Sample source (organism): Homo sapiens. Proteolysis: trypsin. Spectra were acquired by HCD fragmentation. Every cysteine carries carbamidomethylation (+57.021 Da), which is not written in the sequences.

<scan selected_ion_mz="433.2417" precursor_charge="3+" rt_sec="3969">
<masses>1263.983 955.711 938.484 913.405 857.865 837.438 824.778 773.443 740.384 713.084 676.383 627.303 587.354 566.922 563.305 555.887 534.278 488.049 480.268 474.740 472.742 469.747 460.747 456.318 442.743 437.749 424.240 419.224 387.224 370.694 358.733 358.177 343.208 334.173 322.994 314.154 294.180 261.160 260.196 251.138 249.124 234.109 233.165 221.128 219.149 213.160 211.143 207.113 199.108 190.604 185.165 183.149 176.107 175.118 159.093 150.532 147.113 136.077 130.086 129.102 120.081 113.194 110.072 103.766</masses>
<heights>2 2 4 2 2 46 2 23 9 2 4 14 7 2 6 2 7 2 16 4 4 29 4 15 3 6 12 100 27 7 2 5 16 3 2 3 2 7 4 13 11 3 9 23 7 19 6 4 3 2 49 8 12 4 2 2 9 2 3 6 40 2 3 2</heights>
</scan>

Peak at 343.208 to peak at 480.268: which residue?
A gap of 137.060 fits histidine (H), residue mass 137.059.

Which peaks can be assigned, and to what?
175.118,y1+
343.208,y3+
480.268,y4+
627.303,y5+
314.154,y5++
740.384,y6+
370.694,y6++
837.438,y7+
419.224,y7++
938.484,y8+
469.747,y8++
213.160,b2+
563.305,y5-CH4SO+
676.383,y6-CH4SO+
773.443,y7-CH4SO+
387.224,y7-CH4SO++
437.749,y8-CH4SO++
534.278,y9-H2O++
185.165,a2+
183.149,internal PL-CO
199.108,internal TP
211.143,internal PL
221.128,internal FT-CO
233.165,internal LF-CO
249.124,internal FT
261.160,internal LF
358.177,internal PLM[+15.9949]
110.072,imm. H
120.081,imm. F

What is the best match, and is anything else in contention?
VLFTPLM[+15.9949]HPAR - 0.99

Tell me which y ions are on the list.
y1, y3, y4, y5, y6, y7 and y8.